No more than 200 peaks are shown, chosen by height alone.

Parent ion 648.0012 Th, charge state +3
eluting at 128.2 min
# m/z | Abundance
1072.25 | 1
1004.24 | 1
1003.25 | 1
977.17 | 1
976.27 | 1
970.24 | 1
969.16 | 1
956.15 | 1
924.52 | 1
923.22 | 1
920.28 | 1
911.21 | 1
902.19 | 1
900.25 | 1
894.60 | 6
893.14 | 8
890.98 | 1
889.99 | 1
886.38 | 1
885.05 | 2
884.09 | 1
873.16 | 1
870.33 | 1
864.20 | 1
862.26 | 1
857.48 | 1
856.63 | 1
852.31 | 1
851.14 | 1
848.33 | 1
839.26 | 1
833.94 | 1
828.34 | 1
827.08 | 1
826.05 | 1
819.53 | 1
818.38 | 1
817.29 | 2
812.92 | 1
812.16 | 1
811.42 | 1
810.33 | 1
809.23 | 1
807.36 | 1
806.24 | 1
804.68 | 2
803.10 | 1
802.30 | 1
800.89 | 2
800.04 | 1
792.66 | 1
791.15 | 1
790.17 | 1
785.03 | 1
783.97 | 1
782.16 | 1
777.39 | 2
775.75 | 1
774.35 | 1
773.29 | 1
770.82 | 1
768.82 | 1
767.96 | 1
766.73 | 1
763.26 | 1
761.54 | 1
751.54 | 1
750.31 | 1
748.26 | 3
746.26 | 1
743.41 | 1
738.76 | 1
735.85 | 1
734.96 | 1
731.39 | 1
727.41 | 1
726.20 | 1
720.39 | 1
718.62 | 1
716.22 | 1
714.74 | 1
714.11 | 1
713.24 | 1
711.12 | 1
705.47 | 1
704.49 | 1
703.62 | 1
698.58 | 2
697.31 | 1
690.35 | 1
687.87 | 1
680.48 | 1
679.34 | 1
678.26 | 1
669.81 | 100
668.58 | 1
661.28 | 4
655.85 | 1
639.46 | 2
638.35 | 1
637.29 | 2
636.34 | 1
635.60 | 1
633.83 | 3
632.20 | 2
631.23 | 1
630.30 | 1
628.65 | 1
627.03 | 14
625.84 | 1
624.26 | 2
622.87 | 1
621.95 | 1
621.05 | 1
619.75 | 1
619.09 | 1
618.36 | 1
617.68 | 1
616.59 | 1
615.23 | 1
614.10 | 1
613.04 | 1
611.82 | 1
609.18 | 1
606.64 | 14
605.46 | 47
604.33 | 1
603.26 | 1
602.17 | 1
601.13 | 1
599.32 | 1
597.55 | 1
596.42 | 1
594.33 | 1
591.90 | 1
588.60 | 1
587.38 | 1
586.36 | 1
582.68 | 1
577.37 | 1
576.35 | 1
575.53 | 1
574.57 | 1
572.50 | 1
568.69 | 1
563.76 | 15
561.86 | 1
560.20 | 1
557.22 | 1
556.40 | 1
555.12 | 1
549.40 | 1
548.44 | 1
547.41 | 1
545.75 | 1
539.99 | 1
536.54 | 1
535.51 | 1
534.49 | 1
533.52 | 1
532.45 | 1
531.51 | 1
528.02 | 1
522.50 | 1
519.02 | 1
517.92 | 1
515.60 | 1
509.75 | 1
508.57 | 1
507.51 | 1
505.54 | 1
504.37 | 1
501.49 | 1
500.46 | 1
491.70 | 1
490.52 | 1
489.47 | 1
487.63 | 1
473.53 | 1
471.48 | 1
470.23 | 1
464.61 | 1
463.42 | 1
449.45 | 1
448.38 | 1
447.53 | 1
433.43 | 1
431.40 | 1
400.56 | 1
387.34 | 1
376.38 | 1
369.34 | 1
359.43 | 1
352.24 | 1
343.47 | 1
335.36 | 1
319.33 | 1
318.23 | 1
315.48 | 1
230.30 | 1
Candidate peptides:
1) [+229.1629]-IFDPDRYQMVIC[+57.0215]R (0.99)
Mods: a TMT 6/10/11-plex tag on the N-terminus and carbamidomethylation on C12
Matched intensity: 54%
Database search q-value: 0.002
Observed mass: 1940.982 Da
Peak labels: y8++ = 563.76 | y10++ = 669.81 | b3 = 605.46 | b10++ = 748.26 | b11++ = 804.68 | b3 isotope = 606.64

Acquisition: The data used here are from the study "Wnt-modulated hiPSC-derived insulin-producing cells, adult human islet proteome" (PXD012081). The sample derives from Homo sapiens. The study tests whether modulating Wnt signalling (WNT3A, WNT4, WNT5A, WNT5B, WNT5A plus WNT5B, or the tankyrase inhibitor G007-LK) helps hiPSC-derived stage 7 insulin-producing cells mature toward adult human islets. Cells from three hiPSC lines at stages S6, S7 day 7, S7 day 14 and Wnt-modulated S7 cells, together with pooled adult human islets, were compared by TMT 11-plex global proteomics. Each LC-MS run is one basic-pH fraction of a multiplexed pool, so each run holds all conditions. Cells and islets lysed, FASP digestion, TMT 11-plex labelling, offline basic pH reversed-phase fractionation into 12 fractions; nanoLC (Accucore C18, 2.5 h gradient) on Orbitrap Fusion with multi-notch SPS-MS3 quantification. Experimental condition: run type: fraction series; material: hiPSC-derived pancreatic endocrine cells and adult pancreatic islets (mixed in TMT pool); extract: basic pH reversed-phase peptide fraction. The digestion used trypsin. Spectra were recorded on Orbitrap Fusion using CID fragmentation. Fragment tolerance: 0.5 m/z.